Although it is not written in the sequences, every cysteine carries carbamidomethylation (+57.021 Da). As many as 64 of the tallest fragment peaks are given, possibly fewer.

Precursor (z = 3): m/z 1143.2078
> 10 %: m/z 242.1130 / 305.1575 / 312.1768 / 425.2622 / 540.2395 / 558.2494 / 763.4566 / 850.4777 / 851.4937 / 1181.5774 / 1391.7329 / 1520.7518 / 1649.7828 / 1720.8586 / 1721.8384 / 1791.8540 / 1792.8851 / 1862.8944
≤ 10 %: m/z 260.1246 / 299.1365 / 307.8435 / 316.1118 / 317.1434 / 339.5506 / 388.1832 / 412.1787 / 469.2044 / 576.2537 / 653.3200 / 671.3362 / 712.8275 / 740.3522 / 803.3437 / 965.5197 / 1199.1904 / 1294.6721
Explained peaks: 312.1768: y2, 425.2622: y3, 763.4566: y6, 850.4777: y7, 965.5197: y8, 1181.5774: y10, 1294.6721: y11, 1391.7329: y12, 1520.7518: y13, 1649.7828: y14, 1720.8586: y15, 1791.8540: y16, 1862.8944: y17, 260.1246: b3, 576.2537: b7, 242.1130: b3-H2O, 558.2494: b7-H2O, 671.3362: b8-H2O, 316.1118: AED internal, 317.1434: ASTG internal
First choice: STASTGALSAEDAASSSAAAAEEPLSEDSPQILHR (90%)
Calculated monoisotopic mass: 3426.6023 Da | Matched intensity: 73% | Bonds covered: 15 of 34 | From protein: Globin-sensor domain-containing protein (BJF96_g12, A0AA44WUN3) | Protein positions: 76-110 | Protein's organism: Verticillium dahliae | Measured neutral mass: 3426.602 Da | Stretches of unproven order: S1-A3, S4-A7, L8-A18, S26-E27, P30-I32, H34-R35

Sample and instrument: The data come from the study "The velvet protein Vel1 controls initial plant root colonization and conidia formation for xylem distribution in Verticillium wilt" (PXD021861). This one is from Verticillium dahliae JR2. Mycelium grown 72 h in potato dextrose medium; lysate GFP-Trap pull-down, glycine elution, chloroform-methanol precipitation, RapiGest, trypsin digestion, StageTip cleanup; nanoLC on PepMap C18 50 cm column, Q Exactive HF, HCD, label-free quantification. The sample: strain: JR2; material: mycelium; medium: potato dextrose medium; time: 72 h growth; extract: GFP-Trap affinity pull-down. The digest was prepared with trypsin. The mass spectrometer was Q Exactive HF. Fragments with a clear isotope pattern were recalculated as singly charged ions.